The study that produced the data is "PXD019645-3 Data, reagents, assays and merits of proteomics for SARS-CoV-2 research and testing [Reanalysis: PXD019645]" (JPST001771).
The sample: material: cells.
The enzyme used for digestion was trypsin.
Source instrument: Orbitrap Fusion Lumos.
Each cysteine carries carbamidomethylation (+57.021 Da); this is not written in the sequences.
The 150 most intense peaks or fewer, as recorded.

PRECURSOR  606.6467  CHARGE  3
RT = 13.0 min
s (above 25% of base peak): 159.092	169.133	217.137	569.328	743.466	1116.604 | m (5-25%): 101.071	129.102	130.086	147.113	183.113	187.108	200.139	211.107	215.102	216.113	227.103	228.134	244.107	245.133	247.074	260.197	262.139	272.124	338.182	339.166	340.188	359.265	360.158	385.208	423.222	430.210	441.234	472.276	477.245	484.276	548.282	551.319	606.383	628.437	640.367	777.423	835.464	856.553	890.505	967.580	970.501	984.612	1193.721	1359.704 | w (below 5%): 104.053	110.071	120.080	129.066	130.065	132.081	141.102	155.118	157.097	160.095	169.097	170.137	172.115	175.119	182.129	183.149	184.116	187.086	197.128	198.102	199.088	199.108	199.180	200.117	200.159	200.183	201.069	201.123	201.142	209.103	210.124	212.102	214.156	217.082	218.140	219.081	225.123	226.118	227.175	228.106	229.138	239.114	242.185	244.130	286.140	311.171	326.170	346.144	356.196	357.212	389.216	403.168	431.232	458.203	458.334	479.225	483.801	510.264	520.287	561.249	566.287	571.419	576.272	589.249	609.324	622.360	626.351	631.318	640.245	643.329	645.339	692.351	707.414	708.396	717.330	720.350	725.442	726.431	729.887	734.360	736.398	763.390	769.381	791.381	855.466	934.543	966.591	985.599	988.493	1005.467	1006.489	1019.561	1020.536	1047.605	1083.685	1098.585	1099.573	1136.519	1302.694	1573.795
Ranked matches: {"IMDVGWPELHAPPLDK": 0.99}
PTMs: none; Chemical formula: C84H128N20O23S; Intensity explained: 56%; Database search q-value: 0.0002; Neutral mass: 1816.918 Da
Fragment matches: y1 147.113 | y2 262.139 | y4 472.276 | y5 569.328 | y6 640.367 | y7 777.423 | y7++ 389.216 | y8 890.505 | y10 1116.604 | y12 1359.704 | y13++ 729.887 | y14 1573.795 | b2 245.133 | b3 360.158 | y1-H2O 129.102 | y1-NH3 130.086 | y2-H2O 244.130 | y3-H2O 357.212 | y5-H2O 551.319 | y6-H2O 622.360 | y10-H2O 1098.585 | y10-NH3 1099.573 | y11-NH3++ 643.329 | a2 217.137 | internal-AP-CO 141.102 | internal-VG 157.097 | internal-AP 169.097 | internal-DV-CO 187.108 | internal-PE-CO 199.108 | internal-HA 209.103 | internal-DV 215.102 | internal-GW-CO 216.113 | internal-MD-CO 219.081 | internal-PE 227.103 | internal-GW 244.107 | internal-MD 247.074 | internal-DVG 272.124 | internal-PLD 326.170 | internal-PEL 340.188 | internal-MDV 346.144 | internal-PPLD 423.222 | internal-DVGW 458.203 | internal-PELH 477.245 | internal-PELHA 548.282 | internal-PELHAP 645.339 | M immonium 104.053 | H immonium 110.071 | W immonium 159.092 | W immonium 13C 160.095 | a2 13C 218.140 | internal-PE 13C 228.106